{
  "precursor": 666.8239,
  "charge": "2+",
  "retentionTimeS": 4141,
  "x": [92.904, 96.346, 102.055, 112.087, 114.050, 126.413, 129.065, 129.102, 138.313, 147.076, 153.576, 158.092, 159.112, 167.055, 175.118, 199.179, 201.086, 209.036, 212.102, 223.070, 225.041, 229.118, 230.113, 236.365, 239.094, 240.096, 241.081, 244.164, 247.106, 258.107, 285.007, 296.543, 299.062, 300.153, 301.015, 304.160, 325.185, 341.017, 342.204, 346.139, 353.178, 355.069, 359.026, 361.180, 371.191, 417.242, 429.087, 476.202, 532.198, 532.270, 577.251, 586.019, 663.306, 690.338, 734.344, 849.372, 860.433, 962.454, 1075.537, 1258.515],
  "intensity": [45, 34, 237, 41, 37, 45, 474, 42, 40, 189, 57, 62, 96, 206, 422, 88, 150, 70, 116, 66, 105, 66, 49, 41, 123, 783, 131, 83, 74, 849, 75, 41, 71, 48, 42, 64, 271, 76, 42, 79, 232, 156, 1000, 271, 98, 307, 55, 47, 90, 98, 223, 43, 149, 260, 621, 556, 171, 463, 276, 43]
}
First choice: EQILDAMDLER (0.99)
Modified residues: none; Theoretical neutral mass: 1331.6391 Da; Explained intensity: 51%; Bonds covered: 9 of 10; Measured neutral mass: 1331.633 Da
Identified fragments: 175.118 [y1], 304.160 [y2], 417.242 [y3], 532.270 [y4], 663.306 [y5], 734.344 [y6], 849.372 [y7], 962.454 [y8], 1075.537 [y9], 258.107 [b2], 371.191 [b3], 158.092 [y1-NH3], 240.096 [b2-H2O], 241.081 [b2-NH3], 353.178 [b3-H2O], 102.055 [a1], 230.113 [a2], 229.118 [int(LD)], 300.153 [int(LDA)], 112.087 [imm(R-NH3)]

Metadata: Organism(s): Nitrospira moscoviensis. Conditions of this sample: run type: fraction series; strain: M-1; genome: NZ_CP011801.1; material: cells; medium: NOB mineral salts medium with nitrite; setting: membrane bioreactor, steady state; extract: soluble protein fraction, high pH reversed-phase fractionated; fraction: high pH fraction 2. For digestion, trypsin was used. Data acquired on Q Exactive.